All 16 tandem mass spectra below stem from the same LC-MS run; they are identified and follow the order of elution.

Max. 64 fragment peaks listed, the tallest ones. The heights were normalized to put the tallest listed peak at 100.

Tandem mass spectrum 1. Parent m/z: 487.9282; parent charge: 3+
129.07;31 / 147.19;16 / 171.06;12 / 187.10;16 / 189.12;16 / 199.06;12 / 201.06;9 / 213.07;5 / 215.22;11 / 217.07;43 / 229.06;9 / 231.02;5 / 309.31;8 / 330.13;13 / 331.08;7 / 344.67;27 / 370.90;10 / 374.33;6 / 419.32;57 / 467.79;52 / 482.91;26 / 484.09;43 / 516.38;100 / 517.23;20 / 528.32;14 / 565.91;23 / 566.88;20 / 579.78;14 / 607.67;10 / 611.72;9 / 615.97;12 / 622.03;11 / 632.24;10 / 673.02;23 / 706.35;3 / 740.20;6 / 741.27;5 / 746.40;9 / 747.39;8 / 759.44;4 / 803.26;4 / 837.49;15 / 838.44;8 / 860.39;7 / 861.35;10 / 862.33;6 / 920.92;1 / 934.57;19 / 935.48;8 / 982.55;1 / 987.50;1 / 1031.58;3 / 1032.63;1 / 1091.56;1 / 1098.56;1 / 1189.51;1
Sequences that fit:
  SEITPPPPQPKDR, 0.99
Chemical formula: C64H104N18O21 | Order not fixed by the main ion series: S1-E2, P8-R13
Marked peaks:
ion	m/z
a2	189.12
b2-H2O	199.06
b2	217.07
b3	330.13
y9+++	344.67
y6++	370.90
y7++	419.32
y8++	467.79
y9++	516.38
b5	528.32
y7	837.49
y7 13C	838.44
y8	934.57
y8 13C	935.48
y9	1031.58
y9 13C	1032.63

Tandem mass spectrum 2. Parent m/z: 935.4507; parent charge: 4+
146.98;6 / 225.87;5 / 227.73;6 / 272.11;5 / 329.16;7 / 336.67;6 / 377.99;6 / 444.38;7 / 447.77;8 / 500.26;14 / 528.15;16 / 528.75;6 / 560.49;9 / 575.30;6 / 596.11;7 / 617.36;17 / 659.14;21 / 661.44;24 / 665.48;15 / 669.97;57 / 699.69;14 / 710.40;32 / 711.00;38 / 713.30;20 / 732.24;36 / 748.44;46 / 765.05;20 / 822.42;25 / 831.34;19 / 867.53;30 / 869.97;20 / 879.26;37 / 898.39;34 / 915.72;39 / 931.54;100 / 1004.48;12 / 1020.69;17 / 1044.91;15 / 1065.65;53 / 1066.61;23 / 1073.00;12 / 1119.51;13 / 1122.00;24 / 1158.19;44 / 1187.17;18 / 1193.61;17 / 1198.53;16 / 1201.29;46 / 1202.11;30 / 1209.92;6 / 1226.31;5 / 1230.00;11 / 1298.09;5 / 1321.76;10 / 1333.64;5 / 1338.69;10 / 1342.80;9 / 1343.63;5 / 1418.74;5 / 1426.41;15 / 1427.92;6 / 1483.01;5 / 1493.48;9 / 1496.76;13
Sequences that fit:
  ALSFDNRGEEHRASSATDGQLASPGENGEVRPGQAK, 0.90
Chemical formula: C153H244N52O58 | Order not fixed by the main ion series: A1-S3, F4-E10, H11-T17, G19-Q20, P24-E26, N27-R31, P32-A35
Marked peaks:
ion	m/z
y1	146.98
b3	272.11
y5	500.26
b10++	560.49
y13++	669.97
b20+++	711.00
y14++	713.30
b21+++	748.44
y8-NH3	867.53
y18++	898.39
b17++	915.72
b20++	1065.65
b10	1119.51
b21++	1122.00
b35+++	1198.53
b23++	1201.29
y13-NH3	1321.76
b26-H2O++	1333.64
y13	1338.69
b26++	1342.80
y15	1496.76

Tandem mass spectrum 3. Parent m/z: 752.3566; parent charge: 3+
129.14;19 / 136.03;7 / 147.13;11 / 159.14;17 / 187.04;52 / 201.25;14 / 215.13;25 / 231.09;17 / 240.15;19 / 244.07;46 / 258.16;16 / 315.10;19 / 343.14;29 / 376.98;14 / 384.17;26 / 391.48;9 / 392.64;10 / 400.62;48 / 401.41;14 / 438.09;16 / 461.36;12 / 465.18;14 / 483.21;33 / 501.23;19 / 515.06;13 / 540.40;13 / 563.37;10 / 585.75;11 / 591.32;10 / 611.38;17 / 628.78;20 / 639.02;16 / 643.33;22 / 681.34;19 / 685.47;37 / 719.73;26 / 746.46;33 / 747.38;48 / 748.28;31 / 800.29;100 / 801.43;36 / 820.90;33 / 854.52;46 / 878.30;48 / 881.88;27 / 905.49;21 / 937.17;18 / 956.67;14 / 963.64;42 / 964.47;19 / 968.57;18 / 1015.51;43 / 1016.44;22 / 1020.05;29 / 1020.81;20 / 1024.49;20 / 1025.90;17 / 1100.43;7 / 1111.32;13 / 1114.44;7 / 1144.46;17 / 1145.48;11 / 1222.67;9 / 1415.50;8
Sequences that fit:
  SVGVSAPAGGQEAEGSAPTRSQDP, 0.90
Chemical formula: C91H147N29O38 | Order not fixed by the main ion series: S1-V2, S5-A6, P7-A13, G15-A17, P18-R20, S21-Q22, D23-P24
Marked peaks:
ion	m/z
a2	159.14
b2	187.04
y2	231.09
b3	244.07
b4	343.14
y7++	400.62
b6-H2O	483.21
b6	501.23
parent-H2O+++	746.46
y7	800.29
y7 13C	801.43
y18++	878.30
b20++	905.49
y10	1015.51
y10 13C	1016.44
y22-H2O++	1025.90
y11	1144.46
y11 13C	1145.48

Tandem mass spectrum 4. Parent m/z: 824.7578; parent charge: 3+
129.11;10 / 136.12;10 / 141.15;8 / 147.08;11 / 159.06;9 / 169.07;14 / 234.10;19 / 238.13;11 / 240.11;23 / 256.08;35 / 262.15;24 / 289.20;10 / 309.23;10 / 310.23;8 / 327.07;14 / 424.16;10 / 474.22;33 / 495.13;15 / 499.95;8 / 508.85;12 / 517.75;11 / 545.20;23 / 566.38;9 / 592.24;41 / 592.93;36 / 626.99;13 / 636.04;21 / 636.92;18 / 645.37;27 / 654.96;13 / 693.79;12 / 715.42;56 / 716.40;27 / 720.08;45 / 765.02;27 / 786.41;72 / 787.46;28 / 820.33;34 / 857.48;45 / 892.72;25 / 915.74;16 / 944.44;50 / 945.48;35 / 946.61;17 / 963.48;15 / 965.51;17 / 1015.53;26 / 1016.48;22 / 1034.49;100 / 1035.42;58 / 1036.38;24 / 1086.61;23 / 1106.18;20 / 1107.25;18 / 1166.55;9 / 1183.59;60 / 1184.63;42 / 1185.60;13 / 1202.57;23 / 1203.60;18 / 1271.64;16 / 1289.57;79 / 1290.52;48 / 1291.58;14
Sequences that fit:
  NFSVGRQSSAPASPAASAAGLAGQAAK, 0.99
Chemical formula: C104H170N34O36 | Order not fixed by the main ion series: N1-F2, S3-S9, G20-L21, G23-Q24
Marked peaks:
ion	m/z
y1-H2O	129.11
y1	147.08
a2	234.10
b2	262.15
y3	289.20
y5	474.22
b10++	517.75
y6	545.20
b11++	566.38
y14++	592.24
y15-H2O++	626.99
y15++	636.04
b13++	645.37
b14++	693.79
y8	715.42
y8 13C	716.40
y17++	720.08
b16++	765.02
y9	786.41
y9 13C	787.46
y10	857.48
y11	944.44
y11 13C	945.48
b9	963.48
y12	1015.53
b10	1034.49
b10 13C	1035.42
y13	1086.61
y25++	1106.18
y14-NH3	1166.55
y14	1183.59
y14 13C	1184.63
b12	1202.57
b12 13C	1203.60
b13	1289.57
b13 13C	1290.52

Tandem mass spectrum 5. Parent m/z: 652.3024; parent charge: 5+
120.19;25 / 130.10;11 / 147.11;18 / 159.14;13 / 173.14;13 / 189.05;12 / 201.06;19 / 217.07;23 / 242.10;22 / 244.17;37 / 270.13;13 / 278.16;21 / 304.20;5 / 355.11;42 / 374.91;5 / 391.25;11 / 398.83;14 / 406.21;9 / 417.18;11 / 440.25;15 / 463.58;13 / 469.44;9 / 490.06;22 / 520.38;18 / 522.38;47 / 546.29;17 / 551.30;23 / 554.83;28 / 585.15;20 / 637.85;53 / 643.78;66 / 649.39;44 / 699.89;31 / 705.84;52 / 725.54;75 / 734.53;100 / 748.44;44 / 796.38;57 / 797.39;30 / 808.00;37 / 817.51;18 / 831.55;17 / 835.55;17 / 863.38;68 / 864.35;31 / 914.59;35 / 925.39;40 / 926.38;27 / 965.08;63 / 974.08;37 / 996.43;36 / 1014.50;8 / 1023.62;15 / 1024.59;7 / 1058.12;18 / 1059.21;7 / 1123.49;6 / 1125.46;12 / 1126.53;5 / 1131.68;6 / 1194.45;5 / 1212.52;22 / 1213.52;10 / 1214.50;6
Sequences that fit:
  ASTPYNHHGSRDSGPPPSTVSEAEFEEIMK, 0.99
Chemical formula: C139H209N39O50S | Order not fixed by the main ion series: A1-S2, T3-S13, P17-T19
Marked peaks:
ion	m/z
F immonium	120.19
y1-NH3	130.10
y1	147.11
b2	159.14
b3-H2O	242.10
y2	278.16
y3	391.25
y6++	398.83
b15+++	522.38
b16+++	554.83
y5	649.39
b13++	705.84
b14++	734.53
y6	796.38
y6 13C	797.39
b16++	831.55
b18-H2O++	914.59
y7	925.39
y7 13C	926.38
b19-H2O++	965.08
b19++	974.08
y8	996.43
b20-H2O++	1014.50
b20++	1023.62
b21-H2O++	1058.12
y9	1125.46
y9 13C	1126.53
b22++	1131.68
y10-H2O	1194.45
y10	1212.52
y10 13C	1213.52

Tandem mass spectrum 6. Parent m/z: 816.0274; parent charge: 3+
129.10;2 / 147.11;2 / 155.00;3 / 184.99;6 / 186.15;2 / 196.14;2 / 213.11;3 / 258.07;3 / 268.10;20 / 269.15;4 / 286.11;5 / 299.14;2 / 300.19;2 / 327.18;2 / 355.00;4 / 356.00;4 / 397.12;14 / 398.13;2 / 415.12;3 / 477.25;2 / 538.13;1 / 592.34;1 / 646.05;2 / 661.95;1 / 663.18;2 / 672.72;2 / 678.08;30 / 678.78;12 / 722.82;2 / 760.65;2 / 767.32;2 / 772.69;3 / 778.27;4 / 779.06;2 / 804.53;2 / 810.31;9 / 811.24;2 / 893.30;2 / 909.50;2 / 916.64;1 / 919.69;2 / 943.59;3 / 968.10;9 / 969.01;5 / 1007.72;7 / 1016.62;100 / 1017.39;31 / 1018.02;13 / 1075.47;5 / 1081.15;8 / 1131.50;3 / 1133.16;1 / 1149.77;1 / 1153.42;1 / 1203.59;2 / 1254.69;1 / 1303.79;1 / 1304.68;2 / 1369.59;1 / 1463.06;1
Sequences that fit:
  [Acetyl]-AATEPPSLREQAEMDDADNSEK, 0.99
Chemical formula: C98H156N28O43S | Order not fixed by the main ion series: A1-A2, P6-M14, D16-D18, N19-E21
Marked peaks:
ion	m/z
y1-H2O	129.10
y1	147.11
b2	184.99
b3-H2O	268.10
b3	286.11
b4-H2O	397.12
b4-H2O 13C	398.13
b4	415.12
y4	477.25
y18+++	678.08
y7	778.27
y8	893.30
y17++	968.10
y18++	1016.62
y19++	1081.15
y20++	1131.50

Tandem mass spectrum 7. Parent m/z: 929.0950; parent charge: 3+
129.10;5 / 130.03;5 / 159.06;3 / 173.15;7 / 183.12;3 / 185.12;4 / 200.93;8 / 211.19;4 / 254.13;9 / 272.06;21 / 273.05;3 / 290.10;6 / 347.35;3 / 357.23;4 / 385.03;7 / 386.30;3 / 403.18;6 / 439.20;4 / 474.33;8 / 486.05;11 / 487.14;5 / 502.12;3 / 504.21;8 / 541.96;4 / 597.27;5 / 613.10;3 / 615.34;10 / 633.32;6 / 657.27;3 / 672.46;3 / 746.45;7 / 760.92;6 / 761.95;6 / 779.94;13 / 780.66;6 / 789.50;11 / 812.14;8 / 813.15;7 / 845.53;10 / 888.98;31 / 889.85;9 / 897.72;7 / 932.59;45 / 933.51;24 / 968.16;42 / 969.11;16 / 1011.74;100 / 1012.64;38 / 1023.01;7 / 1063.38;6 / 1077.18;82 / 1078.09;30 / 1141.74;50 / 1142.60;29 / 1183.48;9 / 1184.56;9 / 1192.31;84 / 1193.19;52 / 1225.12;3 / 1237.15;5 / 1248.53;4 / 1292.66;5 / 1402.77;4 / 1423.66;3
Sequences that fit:
  DSSLTEMSASSMSSAGSTVASAGPSARPR, 0.90
Chemical formula: C109H185N35O46S2 | Order not fixed by the main ion series: D1-S3, S13-A15, G16-R27, P28-R29
Marked peaks:
ion	m/z
b2-H2O	185.12
y2-H2O	254.13
y2	272.06
b3	290.10
b4-H2O	385.03
b4	403.18
b5-H2O	486.05
b5-H2O 13C	487.14
b5	504.21
b6-H2O	615.34
b6	633.32
y14++	657.27
y17++	779.94
y18++	845.53
y19++	888.98
y20++	932.59
y21++	968.16
y22++	1011.74
y23++	1077.18
y24++	1141.74
y25-NH3++ or y25-H2O++	1183.48
y25++	1192.31

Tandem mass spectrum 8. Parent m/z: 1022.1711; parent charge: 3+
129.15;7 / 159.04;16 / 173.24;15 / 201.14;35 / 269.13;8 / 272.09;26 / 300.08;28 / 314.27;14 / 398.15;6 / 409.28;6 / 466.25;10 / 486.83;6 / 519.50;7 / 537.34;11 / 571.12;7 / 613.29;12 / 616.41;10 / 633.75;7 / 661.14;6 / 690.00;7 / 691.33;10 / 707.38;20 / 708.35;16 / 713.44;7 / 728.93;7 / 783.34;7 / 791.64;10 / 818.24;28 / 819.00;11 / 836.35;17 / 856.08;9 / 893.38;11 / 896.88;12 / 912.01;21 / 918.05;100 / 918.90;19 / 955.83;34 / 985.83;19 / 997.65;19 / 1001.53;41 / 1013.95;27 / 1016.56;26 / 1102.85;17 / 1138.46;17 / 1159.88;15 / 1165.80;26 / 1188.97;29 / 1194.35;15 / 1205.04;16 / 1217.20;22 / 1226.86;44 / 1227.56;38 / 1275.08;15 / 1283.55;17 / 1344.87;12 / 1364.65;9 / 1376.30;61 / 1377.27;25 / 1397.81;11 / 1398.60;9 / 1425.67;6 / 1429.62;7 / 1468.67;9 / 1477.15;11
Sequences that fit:
  SLLPSDPM[Oxidation]PSKNISLSSEEEAEGLAGHPR, 0.99
Chemical formula: C129H210N36O48S | Order not fixed by the main ion series: S1-L2, P4-D6, P7-N12, I13-S14, S17-A21, G23-L24, P28-R29
Marked peaks:
ion	m/z
b2	201.14
y5++	269.13
y2	272.09
b3	314.27
y3	409.28
y4	466.25
y5	537.34
b6	613.29
y13++	691.33
y7	707.38
y15++	791.64
y23+++ or y8-H2O	818.24
y8	836.35
y26+++	918.05
y27+++	955.83
y23++	1226.86
y24-H2O++	1275.08
b12	1283.55
y13-NH3	1364.65
y26++	1376.30
y14	1468.67

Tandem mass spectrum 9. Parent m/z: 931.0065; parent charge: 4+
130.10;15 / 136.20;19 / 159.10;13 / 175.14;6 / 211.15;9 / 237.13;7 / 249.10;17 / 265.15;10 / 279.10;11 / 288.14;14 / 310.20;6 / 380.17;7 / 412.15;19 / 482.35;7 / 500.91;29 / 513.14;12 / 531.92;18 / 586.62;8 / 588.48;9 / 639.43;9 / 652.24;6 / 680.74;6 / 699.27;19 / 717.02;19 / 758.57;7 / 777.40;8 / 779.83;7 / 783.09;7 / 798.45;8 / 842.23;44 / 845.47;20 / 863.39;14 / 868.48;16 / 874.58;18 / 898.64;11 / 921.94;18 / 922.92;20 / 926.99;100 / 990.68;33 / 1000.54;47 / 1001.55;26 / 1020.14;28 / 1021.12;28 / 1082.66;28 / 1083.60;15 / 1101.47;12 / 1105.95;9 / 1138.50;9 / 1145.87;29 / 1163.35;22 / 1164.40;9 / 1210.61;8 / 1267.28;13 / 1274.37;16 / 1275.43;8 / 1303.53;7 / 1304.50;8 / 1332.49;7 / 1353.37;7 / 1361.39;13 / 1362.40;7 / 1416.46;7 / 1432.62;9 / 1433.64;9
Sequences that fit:
  RASAGPVPGAVVIAEGLHPSLPSPTGNSTPLGTSKEIR, 0.90
Chemical formula: C162H270N48O52 | Order not fixed by the main ion series: R1-V7, P8-V11, A14-E15, L17-H18, P19-L21, P22-S23, P24-G26, P30-E36
Marked peaks:
ion	m/z
y1	175.14
b2-NH3	211.15
y2	288.14
b11++	482.35
y9++	500.91
b12++	531.92
b13++	588.48
b7	639.43
y12++	652.24
b16++	717.02
y23+++	783.09
b18++	842.23
b27+++	845.47
b21++	990.68
y9	1000.54
y9 13C	1001.55
y20++	1020.14
b23++	1082.66
y10	1101.47
b26++	1210.61
b27++	1267.28
b29++	1361.39
b16	1432.62
b16 13C	1433.64

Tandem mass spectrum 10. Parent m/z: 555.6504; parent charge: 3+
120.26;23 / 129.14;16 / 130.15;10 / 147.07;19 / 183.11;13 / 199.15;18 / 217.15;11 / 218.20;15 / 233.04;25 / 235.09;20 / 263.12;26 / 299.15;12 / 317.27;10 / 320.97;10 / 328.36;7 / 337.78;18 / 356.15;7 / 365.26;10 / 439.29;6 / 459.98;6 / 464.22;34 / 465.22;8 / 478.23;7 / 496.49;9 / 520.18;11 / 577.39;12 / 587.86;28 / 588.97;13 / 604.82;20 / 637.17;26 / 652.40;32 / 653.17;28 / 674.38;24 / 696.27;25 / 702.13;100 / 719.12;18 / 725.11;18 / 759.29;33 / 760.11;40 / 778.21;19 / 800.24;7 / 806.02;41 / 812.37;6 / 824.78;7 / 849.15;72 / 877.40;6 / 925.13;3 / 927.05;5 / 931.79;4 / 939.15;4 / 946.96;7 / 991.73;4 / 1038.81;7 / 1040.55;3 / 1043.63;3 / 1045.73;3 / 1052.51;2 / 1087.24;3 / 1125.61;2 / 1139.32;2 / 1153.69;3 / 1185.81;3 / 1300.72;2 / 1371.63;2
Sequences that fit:
  FDVEIRSVQLLFAK, 0.99
Chemical formula: C78H125N19O21 | Order not fixed by the main ion series: I5-L10
Marked peaks:
ion	m/z
y1-H2O	129.14
y1	147.07
y3++	183.11
y2	218.20
a2	235.09
b2	263.12
y3	365.26
y4	478.23
y10++	587.86
y11++	652.40
y12++	702.13
y13++	759.29
y9-H2O	1043.63
b11	1300.72

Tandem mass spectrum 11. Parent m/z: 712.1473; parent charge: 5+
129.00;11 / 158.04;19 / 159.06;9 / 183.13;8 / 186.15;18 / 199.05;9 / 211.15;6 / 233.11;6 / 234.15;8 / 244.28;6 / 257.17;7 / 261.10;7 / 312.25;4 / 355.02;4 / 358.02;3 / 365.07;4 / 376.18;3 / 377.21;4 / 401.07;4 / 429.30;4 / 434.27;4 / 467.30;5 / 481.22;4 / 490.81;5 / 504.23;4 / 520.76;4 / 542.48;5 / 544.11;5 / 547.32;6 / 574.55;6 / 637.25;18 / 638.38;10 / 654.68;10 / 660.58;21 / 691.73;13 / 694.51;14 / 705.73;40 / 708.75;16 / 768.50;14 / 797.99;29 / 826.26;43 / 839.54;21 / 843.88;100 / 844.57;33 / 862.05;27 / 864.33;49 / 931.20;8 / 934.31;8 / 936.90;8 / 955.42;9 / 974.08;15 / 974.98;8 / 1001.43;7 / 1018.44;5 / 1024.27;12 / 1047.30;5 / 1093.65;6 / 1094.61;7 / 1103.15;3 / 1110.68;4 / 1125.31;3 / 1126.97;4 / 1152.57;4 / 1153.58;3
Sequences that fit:
  NAALERVEELEENISHLSEKLQDTENEAMSK, 0.90
Chemical formula: C147H242N42O58S | Order not fixed by the main ion series: N1-A2, L4-E11, E12-I14, S15-H16, L17-L21, D23-A28, S30-K31
Marked peaks:
ion	m/z
y1-H2O or b3++	129.00
a2	158.04
y3++	183.13
b2	186.15
y2	234.15
b3	257.17
y3	365.07
b5-H2O	481.22
y5-H2O	547.32
b6-H2O	637.25
parent-H2O^5	708.75
y20+++	768.50
y15++	862.05
y17++	974.08
y9	1024.27
y10	1152.57
y10 13C	1153.58

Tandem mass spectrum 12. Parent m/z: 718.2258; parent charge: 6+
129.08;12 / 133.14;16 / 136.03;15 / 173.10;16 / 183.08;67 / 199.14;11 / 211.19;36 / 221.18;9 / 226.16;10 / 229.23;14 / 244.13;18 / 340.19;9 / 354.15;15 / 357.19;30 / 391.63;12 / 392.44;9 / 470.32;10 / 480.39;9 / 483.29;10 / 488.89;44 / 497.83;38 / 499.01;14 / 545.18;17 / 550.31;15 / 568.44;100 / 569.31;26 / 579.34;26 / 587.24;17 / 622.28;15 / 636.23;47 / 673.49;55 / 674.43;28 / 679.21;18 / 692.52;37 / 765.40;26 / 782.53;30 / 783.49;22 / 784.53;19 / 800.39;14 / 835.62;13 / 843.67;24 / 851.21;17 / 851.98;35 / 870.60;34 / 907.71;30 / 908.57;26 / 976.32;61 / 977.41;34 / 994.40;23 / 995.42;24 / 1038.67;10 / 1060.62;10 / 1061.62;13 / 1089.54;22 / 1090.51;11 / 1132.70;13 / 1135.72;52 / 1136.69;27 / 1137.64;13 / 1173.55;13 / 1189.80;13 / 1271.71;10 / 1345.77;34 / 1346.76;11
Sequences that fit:
  NAQHVEVESIPLPDMPHAPSNILIQDIPLPGAQPPSILKK, 0.90
Chemical formula: C194H315N51O57S | Order not fixed by the main ion series: N1-H4, V7-S9, I10-N21, Q25-I27, P28-L29, G31-Q33, P34-K40
Marked peaks:
ion	m/z
y1-H2O	129.08
b4++	226.16
b6++	340.19
y4-H2O	483.29
b9++	497.83
b5	550.31
y11++	568.44
y13++	673.49
b6	679.21
b14++ or y7-NH3	765.40
y7	782.53
y16++	851.98
b9	994.40
y10	1038.67
b10-H2O or b30+++	1089.54
b21++	1132.70
y11	1135.72
y11 13C	1136.69
y13	1345.77
y13 13C	1346.76

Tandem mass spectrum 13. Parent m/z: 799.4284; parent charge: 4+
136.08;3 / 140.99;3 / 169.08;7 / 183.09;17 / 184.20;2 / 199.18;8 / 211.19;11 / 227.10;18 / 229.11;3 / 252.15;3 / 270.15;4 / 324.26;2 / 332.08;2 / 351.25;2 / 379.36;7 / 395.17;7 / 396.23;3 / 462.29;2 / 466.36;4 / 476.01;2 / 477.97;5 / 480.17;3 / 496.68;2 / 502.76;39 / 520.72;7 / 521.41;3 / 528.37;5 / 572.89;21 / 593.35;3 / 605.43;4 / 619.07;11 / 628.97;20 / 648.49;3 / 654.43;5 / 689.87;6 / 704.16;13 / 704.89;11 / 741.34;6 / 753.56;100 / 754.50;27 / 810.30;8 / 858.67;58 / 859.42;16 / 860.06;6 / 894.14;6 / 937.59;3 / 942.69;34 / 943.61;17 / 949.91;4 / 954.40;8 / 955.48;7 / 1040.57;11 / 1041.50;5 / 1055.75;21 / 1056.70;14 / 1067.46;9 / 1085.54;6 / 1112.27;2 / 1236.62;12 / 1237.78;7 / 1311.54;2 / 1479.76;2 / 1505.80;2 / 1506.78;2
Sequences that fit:
  YSVFNFLTLPEPAPLPTAPVPSEKAPQQR, 0.90
Chemical formula: C149H228N36O42 | Order not fixed by the main ion series: Y1-T8, P10-E11, P12-A13, P16-T17, P19-V20, P21-A25, P26-R29
Marked peaks:
ion	m/z
y14+++	502.76
y4	528.37
y16+++	572.89
b5-H2O	593.35
y11++	619.07
y18+++	628.97
y12++	654.43
y20+++	704.16
y13++ or b12++	704.89
b6-NH3	741.34
y14++	753.56
y15++	810.30
y16++	858.67
y18++	942.69
b8-H2O	954.40
y9	1040.57
y9 13C	1041.50
y20++	1055.75
b9-H2O	1067.46
b9	1085.54
y21++	1112.27
y11	1236.62
y11 13C	1237.78
b11	1311.54
b13	1479.76
y14	1505.80
y14 13C	1506.78

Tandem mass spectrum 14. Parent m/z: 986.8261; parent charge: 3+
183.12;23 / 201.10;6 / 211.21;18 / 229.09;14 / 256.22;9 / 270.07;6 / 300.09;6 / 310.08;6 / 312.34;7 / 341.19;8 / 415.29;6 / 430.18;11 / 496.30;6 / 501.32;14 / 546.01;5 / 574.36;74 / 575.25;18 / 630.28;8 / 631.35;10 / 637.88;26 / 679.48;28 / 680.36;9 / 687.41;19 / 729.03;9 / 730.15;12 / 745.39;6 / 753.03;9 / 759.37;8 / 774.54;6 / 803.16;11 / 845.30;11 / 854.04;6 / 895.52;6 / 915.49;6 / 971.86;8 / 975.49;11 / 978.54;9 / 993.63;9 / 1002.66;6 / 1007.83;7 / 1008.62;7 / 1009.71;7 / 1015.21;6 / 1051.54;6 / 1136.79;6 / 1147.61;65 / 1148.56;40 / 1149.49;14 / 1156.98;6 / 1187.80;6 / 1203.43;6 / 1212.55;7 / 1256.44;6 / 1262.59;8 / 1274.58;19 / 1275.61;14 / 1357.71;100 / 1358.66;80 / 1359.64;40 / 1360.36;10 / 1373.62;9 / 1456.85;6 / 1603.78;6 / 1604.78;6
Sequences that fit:
  VSTAAAEETDIDAVEVPLPGNDILEFSR, 0.90
Chemical formula: C128H204N32O48 | Order not fixed by the main ion series: V1-A5, T9-D12, P17-L18, P19-G20, N21-R28
Marked peaks:
ion	m/z
b4-H2O	341.19
b5	430.18
b6	501.32
y10++	574.36
b7	630.28
b13++	637.88
y12++	679.48
b14++	687.41
y13++	729.03
b8	759.37
b10 or y8-H2O	975.49
y8	993.63
y10	1147.61
y10 13C	1148.56
b12	1203.43
b13	1274.58
y12	1357.71
y12 13C	1358.66
b14	1373.62
y13	1456.85

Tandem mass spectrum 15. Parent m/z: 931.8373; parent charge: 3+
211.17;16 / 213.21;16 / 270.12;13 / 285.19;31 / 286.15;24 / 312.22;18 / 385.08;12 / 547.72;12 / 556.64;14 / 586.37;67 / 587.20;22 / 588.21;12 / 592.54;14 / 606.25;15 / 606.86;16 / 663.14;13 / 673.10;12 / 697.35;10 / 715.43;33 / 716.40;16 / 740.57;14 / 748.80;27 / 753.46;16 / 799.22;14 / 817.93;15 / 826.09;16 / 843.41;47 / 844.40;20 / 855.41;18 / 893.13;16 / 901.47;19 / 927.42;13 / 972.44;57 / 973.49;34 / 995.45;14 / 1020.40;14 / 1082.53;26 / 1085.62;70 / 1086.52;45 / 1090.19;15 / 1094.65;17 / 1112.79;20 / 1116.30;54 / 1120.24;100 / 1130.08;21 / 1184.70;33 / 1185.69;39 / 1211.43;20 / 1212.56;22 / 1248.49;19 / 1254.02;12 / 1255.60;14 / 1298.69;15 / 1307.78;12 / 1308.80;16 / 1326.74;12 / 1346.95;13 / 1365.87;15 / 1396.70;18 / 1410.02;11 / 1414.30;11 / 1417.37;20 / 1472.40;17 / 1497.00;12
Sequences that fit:
  NGIVQTGELTVVLDGLVIEQEPVTNR, 0.90
Chemical formula: C121H205N33O42 | Order not fixed by the main ion series: N1-I3, V4-L13, D14-G15, P22-R26
Marked peaks:
ion	m/z
b3	285.19
y5	586.37
y5 13C	587.20
b13++	663.14
y6-H2O	697.35
y6	715.43
y6 13C	716.40
b15++	748.80
y7	843.41
y7 13C	844.40
y8	972.44
y8 13C	973.49
b10-H2O	995.45
y9	1085.62
y9 13C	1086.52
b11-H2O	1094.65
y10	1184.70
y23++	1255.60
b13-NH3	1307.78

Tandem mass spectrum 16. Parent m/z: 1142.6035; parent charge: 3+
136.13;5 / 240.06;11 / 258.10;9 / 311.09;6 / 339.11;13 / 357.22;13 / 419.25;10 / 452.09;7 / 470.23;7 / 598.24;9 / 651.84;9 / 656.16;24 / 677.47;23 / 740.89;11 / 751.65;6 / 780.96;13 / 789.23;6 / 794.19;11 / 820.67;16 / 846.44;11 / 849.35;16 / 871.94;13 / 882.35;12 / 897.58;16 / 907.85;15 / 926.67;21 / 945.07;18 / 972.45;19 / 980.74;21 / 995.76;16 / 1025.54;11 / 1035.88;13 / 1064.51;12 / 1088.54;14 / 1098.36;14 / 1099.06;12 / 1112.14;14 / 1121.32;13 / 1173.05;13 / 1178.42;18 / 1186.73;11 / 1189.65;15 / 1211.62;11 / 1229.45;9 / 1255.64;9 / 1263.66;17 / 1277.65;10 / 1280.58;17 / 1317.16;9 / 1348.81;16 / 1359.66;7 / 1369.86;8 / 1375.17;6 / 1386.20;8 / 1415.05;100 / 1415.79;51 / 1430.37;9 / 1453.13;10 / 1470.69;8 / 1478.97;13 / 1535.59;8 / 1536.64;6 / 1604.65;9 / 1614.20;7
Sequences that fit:
  EQVLQPVSAEVLELDIREVYQPGSVLDFPR, 0.90
Chemical formula: C154H245N39O49 | Order not fixed by the main ion series: E1-Q2, P6-V7, A9-E10, V11-I16, R17-E18, V19-D27, F28-R30
Marked peaks:
ion	m/z
Y immonium	136.13
b2-H2O	240.06
b2	258.10
b3-H2O	339.11
b3	357.22
y3	419.25
b4-H2O	452.09
b4	470.23
b5	598.24
b6-H2O	677.47
y22+++	849.35
b16++	882.35
b18++	1025.54
b10-NH3	1064.51
y20++	1173.05
y23++	1317.16
y12-H2O	1359.66
y25++	1415.05
y26++	1478.97

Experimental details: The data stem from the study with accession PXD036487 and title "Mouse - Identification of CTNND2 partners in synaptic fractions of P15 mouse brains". The sample was sourced from Mus musculus. Sample conditions: strain: Swiss; material: brain synaptic membrane fraction; time: postnatal day 15. Digested with trypsin. MS2 spectra: HCD, acquired on Orbitrap Fusion. Expect fragment mass errors of up to 0.5 m/z.